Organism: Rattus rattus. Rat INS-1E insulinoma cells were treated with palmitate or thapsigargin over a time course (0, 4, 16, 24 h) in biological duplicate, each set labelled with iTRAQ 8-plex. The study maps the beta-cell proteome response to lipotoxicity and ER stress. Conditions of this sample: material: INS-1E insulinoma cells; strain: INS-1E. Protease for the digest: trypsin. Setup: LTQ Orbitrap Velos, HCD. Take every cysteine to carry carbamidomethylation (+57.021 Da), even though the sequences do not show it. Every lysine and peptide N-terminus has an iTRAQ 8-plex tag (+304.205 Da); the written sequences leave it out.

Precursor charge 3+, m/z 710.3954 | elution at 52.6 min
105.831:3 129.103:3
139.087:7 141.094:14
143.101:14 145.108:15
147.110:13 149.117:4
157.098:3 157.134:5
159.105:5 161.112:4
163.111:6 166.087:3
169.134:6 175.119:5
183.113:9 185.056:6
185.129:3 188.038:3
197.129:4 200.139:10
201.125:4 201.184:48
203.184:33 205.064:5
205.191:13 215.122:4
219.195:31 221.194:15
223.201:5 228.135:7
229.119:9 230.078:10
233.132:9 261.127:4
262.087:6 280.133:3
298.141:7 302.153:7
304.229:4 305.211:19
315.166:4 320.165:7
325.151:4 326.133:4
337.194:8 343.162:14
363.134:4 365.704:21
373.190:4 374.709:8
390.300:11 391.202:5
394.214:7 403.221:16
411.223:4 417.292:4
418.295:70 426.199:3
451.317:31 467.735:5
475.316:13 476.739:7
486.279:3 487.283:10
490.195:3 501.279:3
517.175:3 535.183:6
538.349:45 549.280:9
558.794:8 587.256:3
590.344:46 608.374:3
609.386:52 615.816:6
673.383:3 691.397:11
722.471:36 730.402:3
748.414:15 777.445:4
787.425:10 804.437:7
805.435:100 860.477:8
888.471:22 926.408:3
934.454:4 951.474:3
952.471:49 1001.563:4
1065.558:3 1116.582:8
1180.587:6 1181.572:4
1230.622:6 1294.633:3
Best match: IGN[Deamidated]TGGM[Oxidation]LDNILASK (99%)
Elemental formula: C77[13C]14H157N23[15N]2O30S; Error: -0.7 ppm; Intensity explained: 58%; Protein: ATP-citrate synthase (Acly, P16638); Protein positions: 635-649; Observed mass: 2128.164 Da
Ion assignments: 157.134 is internal-LA-CO; 185.129 is internal-LA; 200.139 is internal-NI-CO; 201.125 is internal-LD-CO; 205.064 is internal-GM[Oxidation]; 228.135 is internal-NI; 229.119 is internal-LD; 230.078 is internal-DN; 233.132 is internal-M[Oxidation]L-CO; 261.127 is internal-M[Oxidation]L; 262.087 is internal-GGM[Oxidation]; 305.211 is cleaved tag; 343.162 is internal-LDN; 363.134 is internal-TGGM[Oxidation]; 390.300 is a1+; 418.295 is b1+; 451.317 is y1+; 475.316 is b2+; 490.195 is internal-M[Oxidation]LDN; 538.349 is y2+; 590.344 is b3+; 609.386 is y3+; 673.383 is b4-H2O+; 691.397 is b4+; 722.471 is y4+; 730.402 is b5-H2O+; 748.414 is b5+; 777.445 is a6+; 787.425 is b6-H2O+; 805.435 is b6+; 888.471 is b7-CH4SO+; 934.454 is b7-H2O+; 952.471 is b7+; 1001.563 is b8-CH4SO+; 1065.558 is b8+; 1116.582 is b9-CH4SO+; 1180.587 is b9+; 1181.572 is b9+ isotope; 1230.622 is b10-CH4SO+; 1294.633 is b10+